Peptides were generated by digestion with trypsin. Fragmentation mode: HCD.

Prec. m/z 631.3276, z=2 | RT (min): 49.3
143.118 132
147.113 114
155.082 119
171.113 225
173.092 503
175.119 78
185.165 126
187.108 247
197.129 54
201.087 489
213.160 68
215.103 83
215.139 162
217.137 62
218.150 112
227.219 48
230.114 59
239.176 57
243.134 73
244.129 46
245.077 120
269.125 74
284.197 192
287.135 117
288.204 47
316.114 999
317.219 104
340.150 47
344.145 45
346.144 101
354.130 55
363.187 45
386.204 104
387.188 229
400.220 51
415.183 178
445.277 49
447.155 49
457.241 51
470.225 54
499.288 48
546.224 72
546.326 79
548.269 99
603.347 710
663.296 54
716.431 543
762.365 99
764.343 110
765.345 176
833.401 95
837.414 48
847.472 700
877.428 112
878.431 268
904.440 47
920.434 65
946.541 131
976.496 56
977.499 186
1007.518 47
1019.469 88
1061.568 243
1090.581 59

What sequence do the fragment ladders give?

The neutral mass of the precursor (m/z 631.3276, 2+) is 1260.641 Da.

From a start of water plus a proton (19.018), the y ions read from the C-terminal end:
y1 147.113: +128.095 = K
y2 218.150: +71.037 = A
y3 317.219: +99.069 = V
y4 445.277: +128.058 = Q
y5 546.326: +101.049 = T
y6 603.347: +57.021 = G
y7 716.431: +113.084 = L/I
y8 847.472: +131.041 = M
y9 946.541: +99.069 = V
y10 1061.568: +115.027 = D
Last y ion to whole peptide (MH+): 200.08 = possibly A + E, or C + P (order not shown)

The b-ion series, read from the N-terminus, with a start of 1.007 (one proton):
b2 201.087: +200.080 = possibly A + E, or C + P (order not shown)
b3 316.114: +115.027 = D
b4 415.183: +99.069 = V
b5 546.224: +131.041 = M

So far the sequence reads <gap 200.080>DVMLGTQVAK, with masses in place of the unread parts. Mass does not tell L from I, so L stands for either.

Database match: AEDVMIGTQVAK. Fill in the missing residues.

Gap 200.080 -> AE (200.080)
Whole peptide: calculated 1260.638 Da, measured 1260.641.

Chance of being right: 99%
Labelled peaks:
| m/z | ion |
|---|---|
| 147.113 | y1 |
| 173.092 | a2 |
| 187.108 | internal DV-CO |
| 201.087 | b2 |
| 215.103 | internal DV |
| 218.150 | y2 |
| 230.114 | internal TQ |
| 245.077 | internal ED |
| 269.125 | internal GTQ-H2O |
| 287.135 | internal GTQ |
| 316.114 | b3 |
| 317.219 | y3 |
| 344.145 | internal EDV |
| 346.144 | internal DVM |
| 386.204 | internal GTQV |
| 387.188 | a4 |
| 400.220 | internal IGTQ |
| 415.183 | b4 |
| 445.277 | y4 |
| 546.224 | b5 |
| 546.326 | y5 |
| 603.347 | y6 |
| 716.431 | y7 |
| 847.472 | y8 |
| 946.541 | y9 |
| 1061.568 | y10 |
Likely interfering peptide: VAIVITDGQTDK (2+, m/z 630.35): b2 171.113, b3 284.197, y3 363.187, y5 548.269, y6 663.296, y7 764.343, y8 877.428, y9 976.496